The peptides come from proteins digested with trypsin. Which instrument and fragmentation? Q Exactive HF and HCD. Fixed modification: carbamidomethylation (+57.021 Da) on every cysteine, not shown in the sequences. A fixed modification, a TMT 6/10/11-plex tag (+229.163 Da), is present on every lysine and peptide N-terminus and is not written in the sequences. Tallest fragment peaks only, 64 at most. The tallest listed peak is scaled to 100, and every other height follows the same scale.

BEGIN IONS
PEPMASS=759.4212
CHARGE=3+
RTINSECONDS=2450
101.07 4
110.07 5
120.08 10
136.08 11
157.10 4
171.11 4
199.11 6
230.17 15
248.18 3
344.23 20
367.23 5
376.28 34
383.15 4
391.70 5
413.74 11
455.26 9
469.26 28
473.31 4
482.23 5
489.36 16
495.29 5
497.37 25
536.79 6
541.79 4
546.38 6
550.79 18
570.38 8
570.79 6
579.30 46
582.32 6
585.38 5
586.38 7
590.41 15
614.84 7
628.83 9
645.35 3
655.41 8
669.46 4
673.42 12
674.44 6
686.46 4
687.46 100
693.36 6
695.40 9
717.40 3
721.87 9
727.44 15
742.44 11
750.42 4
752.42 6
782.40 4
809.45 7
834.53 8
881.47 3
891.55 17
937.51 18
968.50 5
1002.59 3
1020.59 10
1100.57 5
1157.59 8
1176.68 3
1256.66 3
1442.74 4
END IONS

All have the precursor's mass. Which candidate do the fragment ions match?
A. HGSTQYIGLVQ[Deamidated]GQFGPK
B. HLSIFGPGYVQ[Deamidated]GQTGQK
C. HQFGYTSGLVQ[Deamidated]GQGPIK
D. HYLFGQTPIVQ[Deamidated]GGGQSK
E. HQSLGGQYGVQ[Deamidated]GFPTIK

Option: E; peptide: HQSLGGQYGVQ[Deamidated]GFPTIK. Matched fragment ions of the b and y series: 2 for A, 2 for B, 4 for C, 2 for D and 25 for E.

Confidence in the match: near certain
Peak identities: 101.07: Q immonium, 110.07: H immonium, 120.08: F immonium, 136.08: Y immonium, 157.10: internal GV, 171.11: internal LG, 199.11: internal PT, 230.17: cleaved tag, 344.23: y4(2+), 367.23: b1, 376.28: y1, 469.26: b7(2+), 489.36: y2, 495.29: b2, 541.79: b8-H2O(2+), 550.79: b8(2+), 570.79: b9-NH3(2+), 579.30: b9(2+), 582.32: b3, 590.41: y3, 628.83: b10(2+), 669.46: y4-H2O, 687.46: y4, 693.36: b11(2+), 695.40: b4, 721.87: b12(2+), 752.42: b5, 809.45: b6, 834.53: y5, 891.55: y6, 937.51: b7, 1002.59: y7-H2O, 1020.59: y7, 1100.57: b8, 1157.59: b9, 1176.68: y9, 1256.66: b10